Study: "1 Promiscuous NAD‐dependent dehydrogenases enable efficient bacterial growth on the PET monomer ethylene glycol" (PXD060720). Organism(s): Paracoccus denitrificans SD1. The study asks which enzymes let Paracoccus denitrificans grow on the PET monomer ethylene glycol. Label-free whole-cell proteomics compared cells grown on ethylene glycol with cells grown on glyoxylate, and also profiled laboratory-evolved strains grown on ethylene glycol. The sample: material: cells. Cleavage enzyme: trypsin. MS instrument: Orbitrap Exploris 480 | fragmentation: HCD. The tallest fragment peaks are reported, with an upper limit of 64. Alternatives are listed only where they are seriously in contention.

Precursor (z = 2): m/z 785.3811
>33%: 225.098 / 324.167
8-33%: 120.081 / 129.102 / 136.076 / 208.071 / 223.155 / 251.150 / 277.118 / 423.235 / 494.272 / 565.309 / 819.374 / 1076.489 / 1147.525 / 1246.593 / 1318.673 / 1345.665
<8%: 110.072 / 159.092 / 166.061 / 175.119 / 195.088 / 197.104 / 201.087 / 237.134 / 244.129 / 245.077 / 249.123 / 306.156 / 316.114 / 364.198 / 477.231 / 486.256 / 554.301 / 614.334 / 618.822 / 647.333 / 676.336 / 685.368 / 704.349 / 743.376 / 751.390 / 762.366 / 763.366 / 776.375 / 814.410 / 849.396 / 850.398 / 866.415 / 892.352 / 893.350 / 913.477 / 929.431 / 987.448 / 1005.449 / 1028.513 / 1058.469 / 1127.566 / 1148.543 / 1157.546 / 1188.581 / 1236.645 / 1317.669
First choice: SHVVAAWDKLEDEA
Reliability: 99%
Not ruled out: none in contention
Modified residues: none; Intensity explained: 66%; Bonds covered: 10 of 13; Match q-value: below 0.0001; Protein match: Cobyrinic acid a,c-diamide synthase (Pden_2913, A1B653); Residues: 421-434; Species: Paracoccus denitrificans; Precursor neutral mass: 1568.748 Da
Assigned peaks:
mz,ion
704.349,y6
819.374,y7
1005.449,y8
1076.489,y9
1147.525,y10
1246.593,y11
1345.665,y12
225.098,b2
324.167,b3
423.235,b4
494.272,b5
565.309,b6
751.390,b7
866.415,b8
554.301,b10++
1236.645,b11
618.822,b11++
676.336,b12++
201.087,y2-H2O
316.114,y3-H2O
987.448,y8-H2O
1058.469,y9-H2O
306.156,b3-H2O
197.104,a2
776.375,precursor-H2O++
237.134,HV internal
244.129,DK internal
245.077,ED internal
486.256,DKLE internal
110.072,imm(H)
159.092,imm(W)